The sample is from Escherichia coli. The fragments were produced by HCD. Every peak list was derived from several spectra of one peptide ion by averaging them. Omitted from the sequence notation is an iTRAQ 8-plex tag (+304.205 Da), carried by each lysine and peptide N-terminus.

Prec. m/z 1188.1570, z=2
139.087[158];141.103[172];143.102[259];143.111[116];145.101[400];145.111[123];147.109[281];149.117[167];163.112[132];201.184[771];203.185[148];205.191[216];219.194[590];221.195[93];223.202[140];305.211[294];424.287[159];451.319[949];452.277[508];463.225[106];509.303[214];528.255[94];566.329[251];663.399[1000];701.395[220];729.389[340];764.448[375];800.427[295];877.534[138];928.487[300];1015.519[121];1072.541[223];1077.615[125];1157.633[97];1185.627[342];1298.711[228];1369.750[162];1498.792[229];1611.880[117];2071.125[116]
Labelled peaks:
y1 +K	451.319
y3 +PD	663.399
y4 +T	764.448
y5 +I	877.534
y7 +AE	1077.615
b2 +FG	509.303
b3 +G	566.329
b4 +Y	729.389
b5 +A	800.427
b6 +Q	928.487
b7 +S	1015.519
b8 +G	1072.541
b9 +L	1185.627
b10 +L	1298.711
b11 +A	1369.750
b12 +E	1498.792
b13 +I	1611.880
a1	424.287
a4	701.395
a9	1157.633
intact tag	305.211
What it could be:
  FGGYAQSGLLAEITPDK (99%)
Modified residues: only the fixed ones
Calculated monoisotopic mass: 2374.2994 Da
Backbone bonds with an ion: 14 of 16
Protein match: Maltose/maltodextrin-binding periplasmic protein (malE, P0AEX9)
Location: 93-109
Residues the ladder does not order: F1-G2, P15-D16